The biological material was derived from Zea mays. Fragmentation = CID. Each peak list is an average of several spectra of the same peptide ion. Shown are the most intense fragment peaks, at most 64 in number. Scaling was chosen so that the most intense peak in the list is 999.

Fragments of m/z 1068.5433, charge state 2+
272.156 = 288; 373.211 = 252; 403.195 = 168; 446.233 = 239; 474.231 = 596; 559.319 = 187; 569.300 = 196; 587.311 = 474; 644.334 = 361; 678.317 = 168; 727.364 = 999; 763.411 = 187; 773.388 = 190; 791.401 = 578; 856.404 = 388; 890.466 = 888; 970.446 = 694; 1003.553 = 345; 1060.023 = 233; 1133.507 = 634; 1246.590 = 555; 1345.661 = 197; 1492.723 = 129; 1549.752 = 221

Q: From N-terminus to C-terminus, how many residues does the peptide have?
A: It contains 19 residues.

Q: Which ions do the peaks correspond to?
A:
m/z 373.211: y_3 +TPR
m/z 727.364: y_6 +PEQ
m/z 856.404: y_7 +E
m/z 970.446: y_8 +N
m/z 1133.507: y_9 +Y
m/z 1246.590: y_10 +L
m/z 1345.661: y_11 +V
m/z 1492.723: y_12 +F
m/z 1549.752: y_13 +G
m/z 272.156: b_3 +TAV
m/z 403.195: b_4 +M
m/z 474.231: b_5 +A
m/z 587.311: b_6 +L
m/z 644.334: b_7 +G
m/z 791.401: b_8 +F
m/z 890.466: b_9 +V
m/z 1003.553: b_10 +L
m/z 569.300: b_6-H2O
m/z 773.388: b_8-H2O
m/z 446.233: a_5
m/z 559.319: a_6
m/z 763.411: a_8
m/z 1060.023: parent-NH3(2+)

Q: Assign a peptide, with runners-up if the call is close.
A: TAVMALGFVLYNEPEQTPR, probability 0.99

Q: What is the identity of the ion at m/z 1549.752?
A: The annotation at m/z 1549.752 is y_13, which stands for the last 13 residues (GFVLYNEPEQTPR), charge 1+.

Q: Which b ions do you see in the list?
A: b3, b4, b5, b6, b7, b8, b9 and b10.